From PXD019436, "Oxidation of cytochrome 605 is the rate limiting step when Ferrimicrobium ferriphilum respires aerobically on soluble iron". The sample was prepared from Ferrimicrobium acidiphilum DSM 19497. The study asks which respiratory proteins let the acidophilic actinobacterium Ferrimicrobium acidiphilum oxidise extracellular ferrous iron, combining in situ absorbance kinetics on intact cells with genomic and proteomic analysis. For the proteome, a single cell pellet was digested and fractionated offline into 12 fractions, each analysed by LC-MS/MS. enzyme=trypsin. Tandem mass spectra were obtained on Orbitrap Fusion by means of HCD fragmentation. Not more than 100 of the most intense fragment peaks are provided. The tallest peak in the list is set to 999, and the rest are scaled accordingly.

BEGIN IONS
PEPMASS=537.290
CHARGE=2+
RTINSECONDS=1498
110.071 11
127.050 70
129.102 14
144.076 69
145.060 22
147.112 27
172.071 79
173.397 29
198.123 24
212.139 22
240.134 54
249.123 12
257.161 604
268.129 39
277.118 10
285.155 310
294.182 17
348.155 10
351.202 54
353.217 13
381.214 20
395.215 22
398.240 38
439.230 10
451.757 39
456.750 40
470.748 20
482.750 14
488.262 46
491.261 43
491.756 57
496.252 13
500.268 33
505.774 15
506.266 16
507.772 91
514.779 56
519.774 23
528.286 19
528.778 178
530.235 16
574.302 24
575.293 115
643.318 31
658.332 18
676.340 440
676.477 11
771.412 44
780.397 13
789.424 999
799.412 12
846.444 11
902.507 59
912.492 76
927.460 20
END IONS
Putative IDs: {"[+57.0215]-NLLTSHGFK": 0.70}
Precursor neutral mass: 1072.565 Da
Identified fragments: 789.424 y7; 257.161 a2; 676.340 y6; 285.155 b2; 528.778 parent-NH3++; 575.293 y5; 172.071 b1; 144.076 a1; 902.507 y8; 351.202 y3; 488.262 y4; 771.412 y7-H2O; 268.129 b2-NH3; 451.757 y8++; 398.240 b3; 147.112 y1; 395.215 y7++; 927.460 b8; 381.214 b3-NH3; 528.286 parent-H2O++; 658.332 y6-H2O; 294.182 y2; 129.102 y1-H2O; 780.397 b7; 110.071 Imm-H; 439.230 internal-LTSH